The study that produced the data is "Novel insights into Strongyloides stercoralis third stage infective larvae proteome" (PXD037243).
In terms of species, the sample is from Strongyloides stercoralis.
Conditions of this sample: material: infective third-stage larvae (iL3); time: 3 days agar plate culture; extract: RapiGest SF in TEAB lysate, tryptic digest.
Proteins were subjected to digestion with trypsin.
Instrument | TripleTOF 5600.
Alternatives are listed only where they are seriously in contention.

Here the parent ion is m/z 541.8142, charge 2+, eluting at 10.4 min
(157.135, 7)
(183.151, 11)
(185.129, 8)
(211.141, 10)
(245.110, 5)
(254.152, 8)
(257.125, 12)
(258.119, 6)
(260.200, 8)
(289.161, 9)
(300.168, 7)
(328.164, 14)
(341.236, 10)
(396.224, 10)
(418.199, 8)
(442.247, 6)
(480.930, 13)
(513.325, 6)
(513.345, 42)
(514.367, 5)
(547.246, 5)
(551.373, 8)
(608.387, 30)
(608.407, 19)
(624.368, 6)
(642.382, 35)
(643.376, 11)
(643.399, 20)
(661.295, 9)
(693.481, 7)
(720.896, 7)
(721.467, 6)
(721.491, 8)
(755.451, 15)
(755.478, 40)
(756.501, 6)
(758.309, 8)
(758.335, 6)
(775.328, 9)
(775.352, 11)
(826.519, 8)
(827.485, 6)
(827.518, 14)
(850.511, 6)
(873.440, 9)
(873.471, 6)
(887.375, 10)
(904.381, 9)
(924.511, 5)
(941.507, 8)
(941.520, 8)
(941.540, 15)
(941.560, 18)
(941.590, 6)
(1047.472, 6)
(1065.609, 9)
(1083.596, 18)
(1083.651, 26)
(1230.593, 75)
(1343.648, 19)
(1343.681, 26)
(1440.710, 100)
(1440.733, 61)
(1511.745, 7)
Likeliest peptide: AANAIEPGVIK
Posterior probability: 0.99
Molecular formula: C48H83N13O15
Monoisotopic mass: 1081.6132 Da
Precursor error: +0.6 ppm
Explained intensity: 18%
Bond coverage: 5 of 10
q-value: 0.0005
Measured neutral mass: 1081.614 Da
Order not shown by the fragments: A1-N3, P7-V9, I10-K11
Labelled peaks:
257.125: b3
260.200: y2
300.168: a4
328.164: b4
513.345: y5
624.368: y6-H2O
642.382: y6
755.478: y7
826.519: y8